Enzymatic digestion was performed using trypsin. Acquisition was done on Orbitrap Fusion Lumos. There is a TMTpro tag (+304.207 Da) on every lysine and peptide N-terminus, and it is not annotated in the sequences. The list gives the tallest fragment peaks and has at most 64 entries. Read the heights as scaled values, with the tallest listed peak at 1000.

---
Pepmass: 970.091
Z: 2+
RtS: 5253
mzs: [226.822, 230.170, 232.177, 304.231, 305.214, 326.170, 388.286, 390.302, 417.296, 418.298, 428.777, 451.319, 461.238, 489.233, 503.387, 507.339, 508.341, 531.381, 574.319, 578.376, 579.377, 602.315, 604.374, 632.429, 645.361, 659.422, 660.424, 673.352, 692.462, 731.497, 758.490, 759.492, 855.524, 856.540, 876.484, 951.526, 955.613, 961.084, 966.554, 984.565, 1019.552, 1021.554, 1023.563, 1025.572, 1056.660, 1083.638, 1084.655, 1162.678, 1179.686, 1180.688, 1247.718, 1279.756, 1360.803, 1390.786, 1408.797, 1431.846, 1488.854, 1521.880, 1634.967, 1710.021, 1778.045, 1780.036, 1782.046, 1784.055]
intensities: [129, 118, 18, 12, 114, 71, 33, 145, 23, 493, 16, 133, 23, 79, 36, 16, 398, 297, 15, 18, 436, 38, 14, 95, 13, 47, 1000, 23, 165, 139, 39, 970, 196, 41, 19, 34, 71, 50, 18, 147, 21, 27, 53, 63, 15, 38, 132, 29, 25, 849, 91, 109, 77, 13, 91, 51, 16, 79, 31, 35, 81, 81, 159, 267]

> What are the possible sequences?
LIEVPVEYIAGK
Assignment confidence: near certain

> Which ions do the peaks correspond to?
mz,ion
451.319,y1
508.341,y2
579.377,y3
692.462,y4
855.524,y5
984.565,y6
1083.638,y7
1180.688,y8
1279.756,y9
1408.797,y10
1521.880,y11
418.298,b1
531.381,b2
660.424,b3
759.492,b4
856.540,b5
955.613,b6
1084.655,b7
1247.718,b8
1360.803,b9
1431.846,b10
1488.854,b11
966.554,y6-H2O
1162.678,y8-H2O
1390.786,y10-H2O
390.302,a1
503.387,a2
632.429,a3
731.497,a4
1056.660,a7
961.084,prec-H2O^2
326.170,EVP internal
489.233,PVEY internal
602.315,PVEYI internal
673.352,PVEYIA internal
305.214,intact tag

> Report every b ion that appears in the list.
b1, b2, b3, b4, b5, b6, b7, b8, b9, b10 and b11.

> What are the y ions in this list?
y1, y2, y3, y4, y5, y6, y7, y8, y9, y10 and y11.

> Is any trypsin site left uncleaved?
None present.